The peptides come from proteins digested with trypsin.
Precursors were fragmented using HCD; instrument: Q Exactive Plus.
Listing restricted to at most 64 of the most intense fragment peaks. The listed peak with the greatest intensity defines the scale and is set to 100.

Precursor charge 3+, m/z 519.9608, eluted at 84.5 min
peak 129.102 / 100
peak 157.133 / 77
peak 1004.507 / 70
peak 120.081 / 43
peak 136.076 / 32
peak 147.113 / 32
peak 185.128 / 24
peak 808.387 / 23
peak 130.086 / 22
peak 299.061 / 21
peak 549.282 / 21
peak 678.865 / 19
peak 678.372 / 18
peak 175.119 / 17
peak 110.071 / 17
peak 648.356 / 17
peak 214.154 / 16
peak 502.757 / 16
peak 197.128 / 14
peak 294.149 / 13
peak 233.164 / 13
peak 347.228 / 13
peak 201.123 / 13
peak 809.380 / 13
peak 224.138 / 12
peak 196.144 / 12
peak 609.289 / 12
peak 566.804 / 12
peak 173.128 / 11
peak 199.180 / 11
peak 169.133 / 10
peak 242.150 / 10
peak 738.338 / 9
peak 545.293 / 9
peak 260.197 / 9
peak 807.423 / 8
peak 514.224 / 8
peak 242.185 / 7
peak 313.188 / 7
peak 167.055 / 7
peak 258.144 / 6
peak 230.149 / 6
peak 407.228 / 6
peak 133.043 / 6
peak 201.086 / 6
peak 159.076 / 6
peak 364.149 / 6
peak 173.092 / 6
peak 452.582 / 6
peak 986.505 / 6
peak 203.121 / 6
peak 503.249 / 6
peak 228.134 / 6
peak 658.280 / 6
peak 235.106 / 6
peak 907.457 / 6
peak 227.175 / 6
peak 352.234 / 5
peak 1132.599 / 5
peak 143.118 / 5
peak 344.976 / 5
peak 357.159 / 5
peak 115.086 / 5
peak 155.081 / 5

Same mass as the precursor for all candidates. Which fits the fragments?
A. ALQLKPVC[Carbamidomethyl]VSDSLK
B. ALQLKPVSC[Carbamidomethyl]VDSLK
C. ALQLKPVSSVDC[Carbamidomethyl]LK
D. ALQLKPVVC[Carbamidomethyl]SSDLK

Pick A, ALQLKPVC[Carbamidomethyl]VSDSLK. Tally of matched b and y ions: 13 for A, 11 for B, 10 for C and 11 for D.

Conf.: very strong
Peak labels: 147.113 y1; 260.197 y2; 347.228 y3; 549.282 y5; 648.356 y6; 808.387 y7; 907.457 y8; 1004.507 y9; 502.757 y9^2+; 1132.599 y10; 566.804 y10^2+; 185.128 b2; 313.188 b3; 129.102 y1-18; 130.086 y1-17; 242.185 y2-18; 986.505 y9-18; 678.372 y12-18^2+; 678.865 y12-17^2+; 157.133 a2; 169.133 int. PV-28; 173.128 int. SL-28; 197.128 int. PV; 201.123 int. SL; 214.154 int. LQ-28; 242.150 int. LQ; 357.159 int. PVC[Carbamidomethyl]; 133.043 immonium C(cam)